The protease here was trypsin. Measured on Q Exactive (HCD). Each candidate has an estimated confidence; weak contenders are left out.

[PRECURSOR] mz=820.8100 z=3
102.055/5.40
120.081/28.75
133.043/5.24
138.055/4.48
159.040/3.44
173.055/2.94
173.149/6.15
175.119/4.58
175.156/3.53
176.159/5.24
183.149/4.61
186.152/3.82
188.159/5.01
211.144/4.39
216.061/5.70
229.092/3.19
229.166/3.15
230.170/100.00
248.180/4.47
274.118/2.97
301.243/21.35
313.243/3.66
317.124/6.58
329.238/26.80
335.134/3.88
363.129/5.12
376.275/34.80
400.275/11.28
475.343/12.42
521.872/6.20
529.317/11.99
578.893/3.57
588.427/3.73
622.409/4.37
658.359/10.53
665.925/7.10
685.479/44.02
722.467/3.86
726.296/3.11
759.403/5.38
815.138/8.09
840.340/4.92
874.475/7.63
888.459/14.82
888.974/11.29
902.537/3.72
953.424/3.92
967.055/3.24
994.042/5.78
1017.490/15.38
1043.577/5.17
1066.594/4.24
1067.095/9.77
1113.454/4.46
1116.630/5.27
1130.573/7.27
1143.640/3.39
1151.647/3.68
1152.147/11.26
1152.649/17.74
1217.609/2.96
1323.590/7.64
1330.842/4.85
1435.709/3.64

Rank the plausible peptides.
  [TMT6plex]-VAEETEEISSNK[TMT6plex]PLVK[TMT6plex] (confidence 99%)

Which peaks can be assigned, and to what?
376.275 -> y1 +K[TMT6plex]; 475.343 -> y2 +V; 588.427 -> y3 +L; 685.479 -> y4 +P; 521.872 -> y5^2 +K[TMT6plex]; 578.893 -> y6^2 +N; 622.409 -> y7^2 +S; 1330.842 -> y8 +S; 665.925 -> y8^2; 722.467 -> y9^2 +I; 1066.594 -> y15^2; 329.238 -> b1 +[TMT6plex]-V; 400.275 -> b2 +A; 529.317 -> b3 +E; 658.359 -> b4 +E; 759.403 -> b5 +T; 1017.490 -> b7 +EE; 1130.573 -> b8 +I; 1217.609 -> b9 +S; 301.243 -> a1; 815.138 -> parent-NH3^3; 183.149 -> int(PL-CO); 211.144 -> int(PL); 102.055 -> Imm-E; 230.170 -> intact tag; 1067.095 -> y15^2 M+1

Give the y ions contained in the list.
y1, y2, y3, y4, y5, y6, y7, y8, y9 and y15.

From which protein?
Craniofacial development protein 1 (Cfdp1, O88271), residues 131 to 146.

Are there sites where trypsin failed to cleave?
Missed cleavages: none.

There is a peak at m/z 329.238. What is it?
At m/z 329.238 the ion is b1, which denotes the first residue (V), charge 1+.